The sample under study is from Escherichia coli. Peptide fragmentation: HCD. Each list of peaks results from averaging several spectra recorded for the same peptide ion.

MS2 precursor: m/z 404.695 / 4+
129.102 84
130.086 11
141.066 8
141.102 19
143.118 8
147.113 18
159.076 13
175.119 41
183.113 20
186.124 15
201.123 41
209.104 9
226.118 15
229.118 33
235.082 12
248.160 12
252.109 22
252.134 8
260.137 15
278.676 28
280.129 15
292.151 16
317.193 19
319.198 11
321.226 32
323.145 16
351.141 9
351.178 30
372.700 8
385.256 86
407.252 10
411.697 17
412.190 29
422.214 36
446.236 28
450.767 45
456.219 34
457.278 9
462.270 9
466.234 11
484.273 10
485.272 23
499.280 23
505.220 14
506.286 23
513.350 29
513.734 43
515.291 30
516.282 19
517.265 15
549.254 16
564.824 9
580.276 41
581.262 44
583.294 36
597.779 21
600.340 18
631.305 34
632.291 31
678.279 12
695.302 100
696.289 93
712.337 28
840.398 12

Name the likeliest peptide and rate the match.
VNHAPAN[Deamidated]AQEHEAAR
Confidence in the match: very strong

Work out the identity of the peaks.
{"175.12": "y1", "186.12": "a2", "260.14": "b5²⁺", "292.15": "y5²⁺", "317.19": "y3", "323.15": "internal NHA", "351.18": "b3", "411.70": "y7-H2O²⁺", "412.19": "y7-NH3²⁺", "422.21": "b4", "446.24": "y4", "456.22": "y8²⁺", "505.22": "y9-NH3²⁺", "513.73": "y9²⁺", "549.25": "y10²⁺", "583.29": "y5", "597.78": "y11²⁺", "712.34": "y6", "840.40": "y7"}